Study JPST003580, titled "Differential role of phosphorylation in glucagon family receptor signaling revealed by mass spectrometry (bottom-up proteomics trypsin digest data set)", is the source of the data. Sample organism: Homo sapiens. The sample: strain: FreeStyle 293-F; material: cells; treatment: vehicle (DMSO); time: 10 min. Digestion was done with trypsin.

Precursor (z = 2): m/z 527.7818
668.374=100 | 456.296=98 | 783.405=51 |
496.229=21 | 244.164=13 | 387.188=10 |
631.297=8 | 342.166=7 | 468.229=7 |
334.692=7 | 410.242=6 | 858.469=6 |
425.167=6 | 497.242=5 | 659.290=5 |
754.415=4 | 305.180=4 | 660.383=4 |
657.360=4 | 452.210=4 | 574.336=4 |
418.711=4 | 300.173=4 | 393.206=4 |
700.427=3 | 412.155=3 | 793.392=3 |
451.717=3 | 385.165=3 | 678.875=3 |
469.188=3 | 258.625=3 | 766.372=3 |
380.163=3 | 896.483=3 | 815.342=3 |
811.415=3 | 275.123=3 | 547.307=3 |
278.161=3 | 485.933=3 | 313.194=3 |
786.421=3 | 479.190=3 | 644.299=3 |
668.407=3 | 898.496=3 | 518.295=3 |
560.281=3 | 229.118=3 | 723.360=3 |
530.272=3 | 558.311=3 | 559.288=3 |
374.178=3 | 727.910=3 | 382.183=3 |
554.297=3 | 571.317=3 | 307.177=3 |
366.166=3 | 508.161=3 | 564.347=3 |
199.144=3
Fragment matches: 668.374: y6 | 456.296: y4 | 783.405: y7 | 244.164: a2 | 387.188: b3 | 334.692: y6^2 | 425.167: int(DPDP) | 766.372: y7-NH3 | 896.483: y8 | 229.118: int(LD) | 554.297: y5-NH3 | 571.317: y5
Candidate: (cam)-TLDPDPAIR - probable, 85%; alternatively none of these - unlikely, 15%
Elemental formula: C45H75N13O16
Monoisotopic mass: 1053.5455 Da
Precursor error: +3.4 ppm
Backbone bonds with an ion: 5 of 8
Protein match: Exportin-2 (CSE1L, P55060)
Location: 18-26
Organism: Homo sapiens
Order taken from the database: P6-R9